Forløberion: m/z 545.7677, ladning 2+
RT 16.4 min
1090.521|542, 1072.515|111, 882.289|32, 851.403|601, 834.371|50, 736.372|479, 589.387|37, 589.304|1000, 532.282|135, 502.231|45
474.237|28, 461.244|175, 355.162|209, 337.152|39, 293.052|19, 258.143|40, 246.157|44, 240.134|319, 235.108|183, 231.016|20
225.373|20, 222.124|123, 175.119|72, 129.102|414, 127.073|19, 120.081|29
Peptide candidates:
  (-17.03)-QKDFGATNAR, probability 99%
Chemical formula: C46H71N15O16
Precursor mass error: +0.5 ppm
Bonds covered: 7 of 9
Protein match: Choice-of-anchor A domain-containing protein (ACA1_164810, L8GRM4)
Protein positions: 377-386
Marked peaks: 589.304 = y6+, 851.403 = y8+, 1090.521 = precursor+, 736.372 = y7+, 240.134 = b2+, 355.162 = b3+, 461.244 = y4+, 532.282 = y5+, 222.124 = b2-H2O+, 175.119 = y1+, 834.371 = y8-NH3+, 502.231 = b4+, 246.157 = y2+, 337.152 = b3-H2O+, 120.081 = imm F, 474.237 = a4+

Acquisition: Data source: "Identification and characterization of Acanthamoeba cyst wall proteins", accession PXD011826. In terms of species, the sample is from Acanthamoeba castellanii str. Neff. The sample: strain: Neff; material: purified mature cyst walls. Proteolytic enzyme: trypsin.